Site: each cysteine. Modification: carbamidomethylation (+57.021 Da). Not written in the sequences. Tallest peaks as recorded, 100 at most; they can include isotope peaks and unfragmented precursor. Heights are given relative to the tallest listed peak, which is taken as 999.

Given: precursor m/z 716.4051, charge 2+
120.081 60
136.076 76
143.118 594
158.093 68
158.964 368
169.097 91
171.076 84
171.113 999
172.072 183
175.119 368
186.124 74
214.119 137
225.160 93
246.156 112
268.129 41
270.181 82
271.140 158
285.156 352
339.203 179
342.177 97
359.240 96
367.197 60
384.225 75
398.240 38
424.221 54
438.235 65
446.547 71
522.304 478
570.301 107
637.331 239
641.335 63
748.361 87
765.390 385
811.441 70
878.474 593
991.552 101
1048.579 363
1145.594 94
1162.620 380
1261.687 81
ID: VAVNGLLQDYLAR (prob. 0.99)
Chemical formula: C64H106N18O19; Error: +5.2 ppm; Explained intensity: 83%; Protein match: Cartilage intermediate layer protein 2 (CILP2, F7CCP9); Measured neutral mass: 1430.796 Da; Residues the ladder does not order: V1-A2
Identified fragments: 175.119 = y1, 246.156 = y2, 359.240 = y3, 522.304 = y4, 637.331 = y5, 765.390 = y6, 878.474 = y7, 991.552 = y8, 1048.579 = y9, 1162.620 = y10, 1261.687 = y11, 171.113 = b2, 270.181 = b3, 384.225 = b4, 158.093 = y1-NH3, 748.361 = y6-NH3, 1145.594 = y10-NH3, 367.197 = b4-NH3, 424.221 = b5-NH3, 143.118 = a2, 172.072 = internal-NG, 186.124 = internal-VN-CO, 214.119 = internal-VN, 271.140 = internal-VNG, 285.156 = internal-AVN, 342.177 = internal-AVNG, 398.240 = internal-NGLL, 136.076 = Imm-Y

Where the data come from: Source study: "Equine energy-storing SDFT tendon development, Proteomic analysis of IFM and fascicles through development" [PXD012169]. Derived from Equus caballus. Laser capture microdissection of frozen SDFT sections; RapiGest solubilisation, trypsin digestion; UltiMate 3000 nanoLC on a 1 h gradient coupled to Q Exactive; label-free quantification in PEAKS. The sample: material: superficial digital flexor tendon interfascicular matrix; time: 1-2 years. Proteins were subjected to digestion with trypsin. The peptides were measured on Q Exactive.